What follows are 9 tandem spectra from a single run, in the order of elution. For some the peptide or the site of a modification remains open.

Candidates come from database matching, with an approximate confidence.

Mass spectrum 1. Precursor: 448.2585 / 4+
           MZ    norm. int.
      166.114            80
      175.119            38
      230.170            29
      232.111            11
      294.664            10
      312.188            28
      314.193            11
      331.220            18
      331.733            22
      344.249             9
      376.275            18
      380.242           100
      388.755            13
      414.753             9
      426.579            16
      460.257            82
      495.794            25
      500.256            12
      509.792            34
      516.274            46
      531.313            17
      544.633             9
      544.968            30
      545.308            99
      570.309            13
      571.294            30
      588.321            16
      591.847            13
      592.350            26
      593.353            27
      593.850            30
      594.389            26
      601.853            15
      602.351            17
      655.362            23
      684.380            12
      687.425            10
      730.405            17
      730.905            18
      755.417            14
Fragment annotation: {"380.242": "b3++", "545.308": "b6++", "460.257": "b4++", "166.114": "y2++", "516.274": "y9++", "175.119": "y1", "509.792": "b5++", "571.294": "y5-NH3", "230.170": "cleaved tag", "331.220": "y2", "730.905": "b10++ 13C", "602.351": "b7++ 13C", "730.405": "b10++", "588.321": "y5", "601.853": "b7++", "755.417": "y7-NH3", "570.309": "y5-H2O", "684.380": "y6-NH3", "500.256": "y4-NH3", "314.193": "y2-NH3", "294.664": "y5++"}
Rank 1: (+229.16)-GK(+229.16)N(+0.98)C(+57.02)VAIAADRR, 99%
Molecular formula: C69[13C]8H134N22[15N]2O22S | Mass error: +0.8 ppm | Share of listed intensity explained: 66% | Cleavages seen: 7 of 11 | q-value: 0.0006 | Protein's organism: Homo sapiens | Order not shown by the fragments: G1-N3, A8-D10

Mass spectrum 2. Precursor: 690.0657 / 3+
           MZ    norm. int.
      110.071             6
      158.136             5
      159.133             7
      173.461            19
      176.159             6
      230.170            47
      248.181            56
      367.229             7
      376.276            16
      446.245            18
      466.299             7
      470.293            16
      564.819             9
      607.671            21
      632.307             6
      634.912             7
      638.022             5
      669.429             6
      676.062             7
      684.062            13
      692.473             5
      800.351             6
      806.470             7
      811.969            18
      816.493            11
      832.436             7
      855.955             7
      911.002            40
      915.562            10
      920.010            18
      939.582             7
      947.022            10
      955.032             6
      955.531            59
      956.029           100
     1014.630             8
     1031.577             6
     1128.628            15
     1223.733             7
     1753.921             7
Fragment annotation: {"230.170": "cleaved tag", "376.276": "y1", "470.293": "b4++", "1128.628": "y8", "684.062": "p-NH3+++", "564.819": "y8++", "806.470": "y5", "939.582": "b4", "110.071": "immonium H", "1031.577": "y7"}
Rank 1: (+229.16)-SHQK(+229.16)PPQGMEIK(+229.16) picked at isotope +1, 65%

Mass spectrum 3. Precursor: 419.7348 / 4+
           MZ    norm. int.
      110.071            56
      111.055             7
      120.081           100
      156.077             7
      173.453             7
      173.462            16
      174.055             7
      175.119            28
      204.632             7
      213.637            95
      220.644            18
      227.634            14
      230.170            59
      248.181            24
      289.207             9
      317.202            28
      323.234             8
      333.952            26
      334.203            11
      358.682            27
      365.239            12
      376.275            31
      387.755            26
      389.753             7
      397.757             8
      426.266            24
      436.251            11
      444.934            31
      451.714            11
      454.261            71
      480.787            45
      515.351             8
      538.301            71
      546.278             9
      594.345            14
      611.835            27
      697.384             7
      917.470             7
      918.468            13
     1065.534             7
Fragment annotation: {"120.081": "immonium F", "454.261": "b2", "538.301": "y7++", "230.170": "cleaved tag", "110.071": "immonium H", "480.787": "y6++", "317.202": "b1", "175.119": "y1", "611.835": "y8++", "358.682": "b4++", "387.755": "y4++", "426.266": "a2", "227.634": "b2++", "436.251": "b2-H2O", "451.714": "b6++", "289.207": "a1", "515.351": "y2-NH3", "323.234": "y3++"}
Rank 1: (+229.16)-SHFDADEIK(+229.16)R, 99%
Molecular formula: C68[13C]8H120N18[15N]2O22 | Mass error: +0.3 ppm | Share of listed intensity explained: 63% | Cleavages seen: 7 of 9 | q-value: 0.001 | Protein's organism: Homo sapiens | Order not shown by the fragments: A5-D6, I8-K9

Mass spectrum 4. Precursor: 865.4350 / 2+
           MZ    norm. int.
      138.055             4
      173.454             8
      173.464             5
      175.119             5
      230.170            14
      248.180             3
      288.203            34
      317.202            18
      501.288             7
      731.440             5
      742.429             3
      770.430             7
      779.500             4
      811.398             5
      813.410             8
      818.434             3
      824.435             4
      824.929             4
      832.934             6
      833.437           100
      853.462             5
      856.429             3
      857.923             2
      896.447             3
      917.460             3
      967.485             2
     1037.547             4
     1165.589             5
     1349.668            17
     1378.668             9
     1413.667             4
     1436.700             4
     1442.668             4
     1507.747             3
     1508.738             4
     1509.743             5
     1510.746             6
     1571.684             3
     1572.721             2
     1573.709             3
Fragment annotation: {"833.437": "p-CH4SO++", "288.203": "y2", "317.202": "b1", "1349.668": "y13-CH4SO", "230.170": "cleaved tag", "1378.668": "b12-CH4SO", "813.410": "y7", "501.288": "b3", "770.430": "b6", "175.119": "y1", "853.462": "b7-CH4SO", "1165.589": "y11-CH4SO", "1413.667": "y13", "1442.668": "b12", "1037.547": "b9-CH4SO", "856.429": "p-H2O++", "917.460": "b7", "896.447": "y8-CH4SO", "742.429": "a6", "967.485": "y9-CH4SO"}
Rank 1: (+229.16)-SPSPTAM(+15.99)PSPEDLR, 85%
Molecular formula: C70[13C]4H121N18[15N]O26S | Mass error: -0.1 ppm | Share of listed intensity explained: 76% | Cleavages seen: 6 of 13 | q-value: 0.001 | Protein's organism: Homo sapiens | Order not shown by the fragments: P2-S3, P4-A6, P8-D12

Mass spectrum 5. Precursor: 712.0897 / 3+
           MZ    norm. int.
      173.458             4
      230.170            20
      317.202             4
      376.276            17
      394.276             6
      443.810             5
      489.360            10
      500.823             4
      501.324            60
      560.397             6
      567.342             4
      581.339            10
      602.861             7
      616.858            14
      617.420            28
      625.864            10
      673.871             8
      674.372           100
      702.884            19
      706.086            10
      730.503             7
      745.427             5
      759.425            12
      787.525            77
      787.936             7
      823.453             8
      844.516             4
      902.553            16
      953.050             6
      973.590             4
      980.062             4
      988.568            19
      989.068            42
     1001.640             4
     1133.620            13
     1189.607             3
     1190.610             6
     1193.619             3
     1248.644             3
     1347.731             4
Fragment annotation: {"674.372": "b8++", "787.525": "y6", "501.324": "b5++", "617.420": "y4", "230.170": "cleaved tag", "702.884": "b9++", "376.276": "y1", "902.553": "y7", "616.858": "b7++", "1133.620": "y9", "759.425": "b10++", "581.339": "b6++", "706.086": "p-H2O+++", "489.360": "y2", "823.453": "b12++", "730.503": "y5", "787.936": "b11++", "560.397": "y3", "394.276": "b3++", "443.810": "b4++", "973.590": "y8", "1347.731": "b8", "317.202": "b1", "1001.640": "b5", "1248.644": "y10"}
Rank 1: (+229.16)-SLK(+229.16)VDC(+57.02)AN(+0.98)GIGALK(+229.16), 98%
Molecular formula: C85[13C]12H167N20[15N]3O27S | Mass error: +1.7 ppm | Share of listed intensity explained: 78% | Cleavages seen: 12 of 13 | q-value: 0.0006 | Protein's organism: Homo sapiens | Order not shown by the fragments: L2-K3

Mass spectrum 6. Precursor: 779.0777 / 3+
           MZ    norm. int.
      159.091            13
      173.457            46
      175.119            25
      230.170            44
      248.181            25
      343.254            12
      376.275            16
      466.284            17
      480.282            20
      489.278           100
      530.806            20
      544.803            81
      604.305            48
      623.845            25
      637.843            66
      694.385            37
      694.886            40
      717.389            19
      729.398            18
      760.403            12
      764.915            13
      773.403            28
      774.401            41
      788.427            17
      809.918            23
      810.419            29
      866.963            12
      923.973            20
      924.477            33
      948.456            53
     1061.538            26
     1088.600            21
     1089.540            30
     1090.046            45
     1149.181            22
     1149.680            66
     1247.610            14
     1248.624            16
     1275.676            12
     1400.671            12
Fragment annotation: {"489.278": "y4", "544.803": "b5++", "637.843": "b6++", "948.456": "y8", "604.305": "y5", "230.170": "cleaved tag", "774.401": "b8++", "694.886": "b7++ 13C", "694.385": "b7++", "924.477": "b11++ 13C", "810.419": "b9++ 13C", "773.403": "p-NH3+++", "1061.538": "y9", "175.119": "y1", "809.918": "b9++", "1088.600": "b5", "480.282": "b4++", "923.973": "b11++", "717.389": "y6", "788.427": "y7", "1248.624": "y10 13C", "1247.610": "y10", "159.091": "immonium W"}
Rank 1: (+229.16)-K(+229.16)ENEEWIC(+57.02)AIN(+0.98)NISR, 99%
Molecular formula: C95[13C]8H165N25[15N]2O32S | Mass error: +2.9 ppm | Share of listed intensity explained: 67% | Cleavages seen: 9 of 14 | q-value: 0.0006 | Protein's organism: Homo sapiens | Order not shown by the fragments: K1-E4, N12-S14

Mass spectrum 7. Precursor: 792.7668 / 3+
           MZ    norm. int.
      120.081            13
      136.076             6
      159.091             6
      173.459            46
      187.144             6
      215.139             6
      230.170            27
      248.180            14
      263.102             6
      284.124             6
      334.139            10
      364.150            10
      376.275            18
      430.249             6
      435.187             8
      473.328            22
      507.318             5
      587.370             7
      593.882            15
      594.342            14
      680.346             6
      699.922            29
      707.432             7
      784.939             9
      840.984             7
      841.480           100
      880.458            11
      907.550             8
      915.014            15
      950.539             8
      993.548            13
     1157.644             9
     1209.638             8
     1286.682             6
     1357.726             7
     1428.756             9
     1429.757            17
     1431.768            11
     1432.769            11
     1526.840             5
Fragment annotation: {"841.480": "y11++", "699.922": "y8++", "230.170": "cleaved tag", "473.328": "y2", "376.275": "y1", "593.882": "y6++", "915.014": "y12++", "120.081": "immonium F", "334.139": "internal FDA", "364.150": "internal TFD", "435.187": "internal TFDA", "950.539": "y13++", "587.370": "y3", "187.144": "a2", "284.124": "internal PGE", "215.139": "b2", "263.102": "internal FD"}
Rank 1: ITFDAFPGEPDK(+229.16)ELNPK(+229.16), 99%
Molecular formula: C104[13C]8H172N22[15N]2O32 | Mass error: +0.3 ppm | Share of listed intensity explained: 56% | Cleavages seen: 9 of 16 | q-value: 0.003 | Protein's organism: Homo sapiens | Order not shown by the fragments: I1-T2, F3-D4, P7-E9, P10-D11, K12-L14

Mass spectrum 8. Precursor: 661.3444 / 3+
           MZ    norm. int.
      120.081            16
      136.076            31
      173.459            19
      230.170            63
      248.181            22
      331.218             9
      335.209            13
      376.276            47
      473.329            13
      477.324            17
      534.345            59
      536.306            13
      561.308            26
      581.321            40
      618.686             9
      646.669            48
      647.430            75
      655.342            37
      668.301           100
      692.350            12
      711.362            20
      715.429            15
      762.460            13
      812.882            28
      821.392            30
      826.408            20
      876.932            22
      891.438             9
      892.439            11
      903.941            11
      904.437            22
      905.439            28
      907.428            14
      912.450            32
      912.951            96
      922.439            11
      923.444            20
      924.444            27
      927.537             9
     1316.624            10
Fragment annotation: {"647.430": "y4", "230.170": "cleaved tag", "534.345": "y3", "376.276": "y1", "581.321": "y8++", "655.342": "p-H2O+++", "136.076": "immonium Y", "821.392": "b5", "561.308": "b3", "904.437": "b6-H2O", "711.362": "y10++", "826.408": "y12++", "477.324": "y2", "692.350": "b4", "922.439": "b6", "331.218": "b1"}
Rank 1: (+229.16)-TTEMETIYDLGTK(+229.16) + a sodium ion in place of a proton (+21.982 Da) (site open), 90%
Protein's organism: Homo sapiens

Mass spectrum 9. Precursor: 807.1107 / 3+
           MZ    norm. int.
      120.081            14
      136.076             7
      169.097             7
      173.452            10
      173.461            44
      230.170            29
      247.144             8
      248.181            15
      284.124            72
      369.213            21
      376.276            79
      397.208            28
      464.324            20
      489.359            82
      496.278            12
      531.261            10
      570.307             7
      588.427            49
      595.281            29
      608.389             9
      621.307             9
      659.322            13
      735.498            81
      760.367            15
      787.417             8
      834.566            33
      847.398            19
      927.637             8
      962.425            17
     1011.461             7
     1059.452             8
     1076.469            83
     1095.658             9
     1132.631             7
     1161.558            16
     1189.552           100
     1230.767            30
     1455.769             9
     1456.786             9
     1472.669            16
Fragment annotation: {"1189.552": "b9", "1076.469": "b8", "489.359": "y2", "735.498": "y4", "376.276": "y1", "284.124": "internal PAD", "588.427": "y3", "834.566": "y5", "1230.767": "y9", "230.170": "cleaved tag", "397.208": "internal IPAD", "847.398": "b6", "962.425": "b7", "1161.558": "a9", "1472.669": "b12", "760.367": "b5", "120.081": "immonium F", "659.322": "b4", "496.278": "internal PADIV", "531.261": "b3", "247.144": "internal VF", "1059.452": "b8-NH3", "169.097": "internal PA"}
Rank 1: (+229.16)-EGDQTSN(+0.98)NIPADIVFVLK(+229.16), 95%
Molecular formula: C102[13C]8H177N23[15N]2O35 | Mass error: +2.3 ppm | Share of listed intensity explained: 78% | Cleavages seen: 13 of 17 | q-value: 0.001 | Protein's organism: Homo sapiens | Order not shown by the fragments: E1-D3, P10-D12

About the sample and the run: The analysed material came from Homo sapiens. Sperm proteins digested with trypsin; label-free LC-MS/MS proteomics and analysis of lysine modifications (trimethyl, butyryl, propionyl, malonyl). Experimental condition: material: sperm from semen; clinical group: normal. Cleaved with trypsin. The spectra come from Orbitrap Fusion, and fragmentation was by HCD.